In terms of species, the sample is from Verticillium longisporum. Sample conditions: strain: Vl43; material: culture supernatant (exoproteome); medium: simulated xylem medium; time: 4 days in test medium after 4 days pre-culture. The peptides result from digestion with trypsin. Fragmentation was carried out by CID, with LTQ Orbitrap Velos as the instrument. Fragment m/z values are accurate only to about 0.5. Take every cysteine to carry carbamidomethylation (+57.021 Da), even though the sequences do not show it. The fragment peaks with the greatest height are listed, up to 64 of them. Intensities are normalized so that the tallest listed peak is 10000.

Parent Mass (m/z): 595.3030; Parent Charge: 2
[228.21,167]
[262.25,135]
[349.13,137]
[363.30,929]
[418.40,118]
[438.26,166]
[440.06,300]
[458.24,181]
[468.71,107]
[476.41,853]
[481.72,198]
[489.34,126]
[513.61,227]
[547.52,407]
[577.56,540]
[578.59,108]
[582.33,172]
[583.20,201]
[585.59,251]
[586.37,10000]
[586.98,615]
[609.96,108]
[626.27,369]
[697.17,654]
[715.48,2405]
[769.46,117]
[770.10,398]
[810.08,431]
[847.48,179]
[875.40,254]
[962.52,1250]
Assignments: 262.25 = y2 +SR, 363.30 = y3 +T, 476.41 = y4 +L, 547.52 = y5 +A, 715.48 = y7 +PA, 875.40 = y8 +C, 962.52 = y9 +S, 228.21 = b2 +QV, 626.27 = b6-NH3, 586.37 = precursor-H2O^2
Possible identities:
* QVSCPAALTSR (99%)
PTMs: only the fixed ones
Molecular formula: C48H84N16O17S
Monoisotopic mass: 1188.5921 Da
Mass error: -0.6 ppm
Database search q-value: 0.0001
Precursor neutral mass: 1188.591 Da